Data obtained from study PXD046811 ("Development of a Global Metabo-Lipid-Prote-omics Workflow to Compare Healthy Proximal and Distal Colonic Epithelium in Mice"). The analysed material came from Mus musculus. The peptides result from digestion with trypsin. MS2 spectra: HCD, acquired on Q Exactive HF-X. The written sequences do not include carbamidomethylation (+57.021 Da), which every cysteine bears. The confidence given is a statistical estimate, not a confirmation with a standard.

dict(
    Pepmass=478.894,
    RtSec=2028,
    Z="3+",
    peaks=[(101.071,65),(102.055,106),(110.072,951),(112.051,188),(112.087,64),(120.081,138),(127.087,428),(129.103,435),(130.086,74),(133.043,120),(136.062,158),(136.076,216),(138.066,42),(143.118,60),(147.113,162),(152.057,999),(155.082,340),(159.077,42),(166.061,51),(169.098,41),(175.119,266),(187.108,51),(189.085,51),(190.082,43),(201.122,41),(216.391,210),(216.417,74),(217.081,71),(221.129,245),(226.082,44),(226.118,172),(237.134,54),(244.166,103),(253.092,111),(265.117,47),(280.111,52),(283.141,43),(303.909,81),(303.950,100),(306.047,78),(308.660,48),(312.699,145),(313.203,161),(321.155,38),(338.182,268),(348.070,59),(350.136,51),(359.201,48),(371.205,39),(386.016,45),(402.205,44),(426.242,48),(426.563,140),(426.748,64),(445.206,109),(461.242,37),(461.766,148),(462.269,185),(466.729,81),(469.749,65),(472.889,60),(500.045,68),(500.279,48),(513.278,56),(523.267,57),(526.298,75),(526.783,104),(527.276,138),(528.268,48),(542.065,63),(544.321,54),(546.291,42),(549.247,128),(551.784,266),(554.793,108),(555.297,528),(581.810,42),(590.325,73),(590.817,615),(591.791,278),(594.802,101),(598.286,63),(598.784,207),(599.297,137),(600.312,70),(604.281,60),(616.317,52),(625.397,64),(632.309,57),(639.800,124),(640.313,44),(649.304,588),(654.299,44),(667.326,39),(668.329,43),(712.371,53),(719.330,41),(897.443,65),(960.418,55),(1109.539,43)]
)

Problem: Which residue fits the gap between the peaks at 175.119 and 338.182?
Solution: The match is tyrosine (Y): gap 163.063, residue mass 163.063.

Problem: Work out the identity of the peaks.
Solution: 175.119: y1 +R, 338.182: y2 +Y, 591.791: y9++, 649.304: y10++ +D, 253.092: b2 +HD, 549.247: b9++, 321.155: y2-NH3, 226.082: b4-H2O++, 472.889: precursor-H2O+++, 500.279: internal TREL, 102.055: imm E, 110.072: imm H, 112.087: imm R-NH3, 136.076: imm Y

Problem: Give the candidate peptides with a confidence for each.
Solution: HDESTRELEYR [0.90]

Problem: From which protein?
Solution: Serine/threonine-protein kinase TAO3 (Taok3, Q8BYC6), residues 652 to 662.

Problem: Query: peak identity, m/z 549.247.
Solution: Peak m/z 549.247 -> b9++: the first 9 residues (HDESTRELE), charge 2+.